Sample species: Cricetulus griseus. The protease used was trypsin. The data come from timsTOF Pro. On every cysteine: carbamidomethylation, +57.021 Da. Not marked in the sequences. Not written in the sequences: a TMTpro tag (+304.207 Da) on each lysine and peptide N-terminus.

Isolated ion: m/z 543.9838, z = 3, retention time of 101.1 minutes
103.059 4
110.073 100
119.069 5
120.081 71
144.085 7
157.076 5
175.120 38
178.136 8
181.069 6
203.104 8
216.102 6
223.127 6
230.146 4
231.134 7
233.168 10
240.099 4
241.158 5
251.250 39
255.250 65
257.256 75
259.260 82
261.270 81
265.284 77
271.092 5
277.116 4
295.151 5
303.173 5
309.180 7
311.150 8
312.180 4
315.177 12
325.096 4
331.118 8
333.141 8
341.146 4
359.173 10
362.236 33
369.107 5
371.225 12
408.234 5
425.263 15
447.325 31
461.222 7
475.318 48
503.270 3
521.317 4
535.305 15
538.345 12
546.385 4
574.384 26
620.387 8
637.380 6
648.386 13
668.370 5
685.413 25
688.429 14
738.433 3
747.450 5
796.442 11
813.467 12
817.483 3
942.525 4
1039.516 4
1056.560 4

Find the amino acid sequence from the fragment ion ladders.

Since the precursor at m/z 543.9838 has charge 3+, its neutral mass is 1628.930 Da.

Here is the y series, read from the C-terminus and starting from water plus a proton (19.018):
y1 175.120: +156.102 = R
y2 312.180: +137.060 = H
y3 425.263: +113.083 = L/I
y4 538.345: +113.082 = L/I
y5 685.413: +147.068 = F
y6 813.467: +128.054 = Q
y7 942.525: +129.058 = E
y8 1056.560: +114.035 = N
MH+ exceeds the last y ion by 573.38, corresponding to maybe L/I + R, after taking off the terminal +304.21; order not shown

b series (read from the N-terminus; start 1.007, a proton):
b1 362.236: +361.229 = G with the terminal +304.21
b2 475.318: +113.082 = L/I
b3 574.384: +99.066 = V
b4 688.429: +114.045 = N
b5 817.483: +129.054 = E

Answer: the peptide is GIVNEQFLLHR, with calculated mass 1628.932 Da. Telling L from I takes more than these masses.

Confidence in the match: very strong
Peak annotations:
m/z 110.073: Imm-H
m/z 120.081: Imm-F
m/z 475.318: b2
m/z 175.120: y1
m/z 362.236: b1
m/z 447.325: a2
m/z 574.384: b3
m/z 685.413: y5
m/z 425.263: y3
m/z 688.429: b4
m/z 538.345: y4
m/z 813.467: y6
m/z 796.442: y6-NH3
m/z 295.151: y2-NH3
m/z 408.234: y3-NH3
m/z 1056.560: y8
m/z 312.180: y2
m/z 521.317: y4-NH3
m/z 546.385: a3
m/z 1039.516: y8-NH3
m/z 942.525: y7
m/z 817.483: b5